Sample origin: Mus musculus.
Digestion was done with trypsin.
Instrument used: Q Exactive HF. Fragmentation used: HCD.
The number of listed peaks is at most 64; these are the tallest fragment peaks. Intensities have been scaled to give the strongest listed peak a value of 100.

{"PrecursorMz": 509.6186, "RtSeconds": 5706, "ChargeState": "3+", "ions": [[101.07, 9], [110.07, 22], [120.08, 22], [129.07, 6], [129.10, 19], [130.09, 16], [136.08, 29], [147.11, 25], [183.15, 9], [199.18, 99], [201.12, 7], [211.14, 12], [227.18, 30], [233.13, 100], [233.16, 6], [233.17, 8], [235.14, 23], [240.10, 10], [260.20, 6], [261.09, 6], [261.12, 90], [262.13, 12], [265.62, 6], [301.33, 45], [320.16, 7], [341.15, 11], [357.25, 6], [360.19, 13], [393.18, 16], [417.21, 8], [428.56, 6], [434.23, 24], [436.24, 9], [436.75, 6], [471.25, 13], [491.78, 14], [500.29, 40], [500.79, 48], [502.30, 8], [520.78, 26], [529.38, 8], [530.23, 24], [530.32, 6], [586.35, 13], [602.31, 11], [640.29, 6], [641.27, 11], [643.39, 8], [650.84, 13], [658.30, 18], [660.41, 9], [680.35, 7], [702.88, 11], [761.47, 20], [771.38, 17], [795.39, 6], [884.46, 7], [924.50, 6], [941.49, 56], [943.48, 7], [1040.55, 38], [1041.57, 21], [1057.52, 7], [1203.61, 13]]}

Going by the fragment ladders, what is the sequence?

Converting the precursor at m/z 509.6186 (3+) to neutral mass gives 1525.834 Da.

We read the y series from the C-terminus, starting from water plus a proton (19.018):
y1 147.11: +128.09 = K
y2 262.13: +115.02 = D
y3 393.18: +131.05 = M
y5 658.30: +265.12 = tentatively H + Q, order unknown
y6 771.38: +113.08 = L/I
y7 884.46: +113.08 = L/I
y8 941.49: +57.03 = G
y9 1040.55: +99.06 = V
y10 1203.61: +163.06 = Y
Last y ion to whole peptide (MH+): 323.23 = an unassigned stretch

From the N-terminus, the b series, with one proton (1.007) as its origin:
b2 227.18: +226.17 = a gap consistent with L/I + L/I
b? 586.35: +359.17 = an unassigned stretch
b? 643.39: +57.04 = G

Joining the ladders at b 227.18 and y 1203.61: 97.06 = P

These singly charged ions give only part of the sequence: {226.17}PYVGLL{265.12}MDK. I and L are not distinguished.

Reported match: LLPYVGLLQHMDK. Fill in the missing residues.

226.17 Da is LL, whose residues add up to 226.168.
265.12 Da is QH, whose residues add up to 265.117.
Its calculated mass is 1525.833 Da, and the precursor gives 1525.834.

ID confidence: confident, 99%
Annotation:
| m/z | ion |
|---|---|
| 233.13 | int PY-CO |
| 199.18 | a2 |
| 261.12 | int PY |
| 941.49 | y8 |
| 1040.55 | y9 |
| 227.18 | b2 |
| 136.08 | immonium Y |
| 520.78 | y9 2+ |
| 147.11 | y1 |
| 434.23 | y7-NH3 2+ |
| 110.07 | immonium H |
| 129.10 | y1-H2O |
| 658.30 | y5 |
| 771.38 | y6 |
| 130.09 | y1-NH3 |
| 393.18 | y3 |
| 586.35 | b5 |
| 360.19 | int PYV |
| 650.84 | y11 2+ |
| 471.25 | y8 2+ |
| 1203.61 | y10 |
| 211.14 | int LP |
| 262.13 | y2 |
| 602.31 | y10 2+ |
| 641.27 | y5-NH3 |
| 183.15 | int LP-CO |
| 101.07 | immonium Q |
| 417.21 | int PYVG |
| 643.39 | b6 |
| 884.46 | y7 |
| 320.16 | int YVG |
| 640.29 | y5-H2O |
| 265.62 | y4 2+ |